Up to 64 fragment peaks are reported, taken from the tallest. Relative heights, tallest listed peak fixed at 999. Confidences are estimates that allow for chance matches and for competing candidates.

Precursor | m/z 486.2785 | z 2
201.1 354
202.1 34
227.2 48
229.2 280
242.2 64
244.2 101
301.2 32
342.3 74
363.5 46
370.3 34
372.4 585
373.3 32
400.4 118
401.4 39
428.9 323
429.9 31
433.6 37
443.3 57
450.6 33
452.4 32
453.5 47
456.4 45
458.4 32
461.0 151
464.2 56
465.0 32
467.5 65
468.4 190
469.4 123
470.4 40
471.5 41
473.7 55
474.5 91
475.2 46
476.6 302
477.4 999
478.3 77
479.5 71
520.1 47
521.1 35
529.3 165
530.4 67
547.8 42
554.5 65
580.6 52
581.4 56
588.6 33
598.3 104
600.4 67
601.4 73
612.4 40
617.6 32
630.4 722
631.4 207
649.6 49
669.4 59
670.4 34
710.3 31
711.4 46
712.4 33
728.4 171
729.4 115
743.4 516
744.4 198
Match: DIITERPK
Match confidence: 99%
PTMs: none; Bond coverage: 6 of 7; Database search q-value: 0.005; Neutral mass: 970.542 Da; Order taken from the database: P7-K8
Assigned peaks: 201.1 = a2 | 227.2 = y2-17 | 229.2 = b2 | 244.2 = y2 | 342.3 = b3 | 372.4 = y6^2 | 400.4 = y3 | 401.4 = y3 isotope | 428.9 = y7^2 | 443.3 = b4 | 477.4 = precursor-18^2 | 529.3 = y4 | 530.4 = y4 isotope | 612.4 = y5-18 | 630.4 = y5 | 631.4 = y5 isotope | 710.3 = b6-18 | 711.4 = b6-17 | 728.4 = b6 | 743.4 = y6 | 744.4 = y6 isotope

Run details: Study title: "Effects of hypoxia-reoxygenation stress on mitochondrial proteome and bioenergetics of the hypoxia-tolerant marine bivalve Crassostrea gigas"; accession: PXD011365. The specimen is from Magallana gigas. Sample conditions: material: gill mitochondria; extract: phosphoprotein-enriched mitochondrial proteins. The sample was digested using trypsin. Fragments were measured at unit resolution, so match them within 0.5 m/z.